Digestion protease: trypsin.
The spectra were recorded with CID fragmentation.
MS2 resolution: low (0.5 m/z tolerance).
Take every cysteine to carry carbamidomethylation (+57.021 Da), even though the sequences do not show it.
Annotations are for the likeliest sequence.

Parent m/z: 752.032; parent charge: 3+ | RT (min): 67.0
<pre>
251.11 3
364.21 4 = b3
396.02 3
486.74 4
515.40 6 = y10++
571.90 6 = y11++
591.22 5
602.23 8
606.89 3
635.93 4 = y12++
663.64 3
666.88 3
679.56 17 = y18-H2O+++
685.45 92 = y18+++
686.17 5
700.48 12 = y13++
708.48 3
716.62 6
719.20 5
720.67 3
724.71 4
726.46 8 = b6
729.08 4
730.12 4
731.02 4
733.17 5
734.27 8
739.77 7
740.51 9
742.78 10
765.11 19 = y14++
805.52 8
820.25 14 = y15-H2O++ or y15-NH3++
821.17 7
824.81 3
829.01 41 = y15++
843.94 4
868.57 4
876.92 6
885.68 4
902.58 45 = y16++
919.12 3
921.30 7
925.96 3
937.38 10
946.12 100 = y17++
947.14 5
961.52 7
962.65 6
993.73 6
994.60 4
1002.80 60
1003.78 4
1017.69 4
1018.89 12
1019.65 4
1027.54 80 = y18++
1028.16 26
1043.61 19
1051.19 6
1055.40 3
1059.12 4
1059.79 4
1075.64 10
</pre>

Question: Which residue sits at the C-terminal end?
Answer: Residue: lysine (K).

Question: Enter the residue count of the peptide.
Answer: Its length is 20 residues.

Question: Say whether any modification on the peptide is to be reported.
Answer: Yes, namely oxidation on M18.

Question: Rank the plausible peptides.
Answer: SLYSFQEEQLGTAHAVQM(ox)AK [near certain]

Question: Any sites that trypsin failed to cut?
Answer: None were missed.

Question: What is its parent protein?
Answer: Bifunctional protein GlmU (gcaD, A0A0H3KEI8), residues 69 to 88.